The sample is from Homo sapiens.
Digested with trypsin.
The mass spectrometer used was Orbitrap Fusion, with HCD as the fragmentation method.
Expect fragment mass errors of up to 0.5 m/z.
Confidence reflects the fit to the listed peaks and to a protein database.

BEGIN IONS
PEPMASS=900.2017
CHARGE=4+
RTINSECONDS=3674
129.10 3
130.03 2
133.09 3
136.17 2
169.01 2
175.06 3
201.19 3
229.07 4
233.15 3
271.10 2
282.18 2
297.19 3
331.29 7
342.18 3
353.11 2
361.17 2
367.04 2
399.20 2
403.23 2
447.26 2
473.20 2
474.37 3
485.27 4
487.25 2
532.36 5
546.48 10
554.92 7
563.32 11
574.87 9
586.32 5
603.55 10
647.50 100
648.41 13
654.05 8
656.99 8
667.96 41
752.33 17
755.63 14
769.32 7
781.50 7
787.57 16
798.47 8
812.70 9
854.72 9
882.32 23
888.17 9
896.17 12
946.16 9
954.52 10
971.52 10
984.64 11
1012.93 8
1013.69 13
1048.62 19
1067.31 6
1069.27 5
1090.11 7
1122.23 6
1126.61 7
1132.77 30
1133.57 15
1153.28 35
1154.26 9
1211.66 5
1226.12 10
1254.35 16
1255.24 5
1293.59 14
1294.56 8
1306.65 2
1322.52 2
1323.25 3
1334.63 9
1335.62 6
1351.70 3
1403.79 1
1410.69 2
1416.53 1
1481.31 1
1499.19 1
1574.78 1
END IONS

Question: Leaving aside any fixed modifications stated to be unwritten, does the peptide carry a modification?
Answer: No modifications to list.

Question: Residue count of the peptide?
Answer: It has 33 residues.

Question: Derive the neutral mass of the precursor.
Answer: Neutral mass = 4 × (m/z − 1.00728) = 3596.778 Da.

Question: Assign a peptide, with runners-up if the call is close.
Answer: RLEWLQQHGGEPAAGPYLSVDPAPPAEERDVGR (high)

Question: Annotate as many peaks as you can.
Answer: 129.10 a1; 136.17 imm Y; 175.06 y1; 331.29 y3; 399.20 b3; 546.48 b8++; 563.32 y10++; 574.87 b9++; 603.55 b10++; 647.50 y12++; 667.96 b11++; 752.33 b13++; 755.63 y22+++; 787.57 b14++; 854.72 y16++; 882.32 y26+++; 946.16 b17++; 954.52 b7; 984.64 y18++; 1012.93 y19++; 1048.62 y20++; 1067.31 y30+++; 1132.77 y22++; 1153.28 b21++; 1254.35 y25++; 1293.59 y12; 1294.56 y12 isotope; 1322.52 y26++; 1334.63 b11; 1335.62 b11 isotope

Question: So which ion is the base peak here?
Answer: Ion: y12++. m/z: 647.50. Corresponds to the last 12 residues (PAPPAEERDVGR), charge 2+.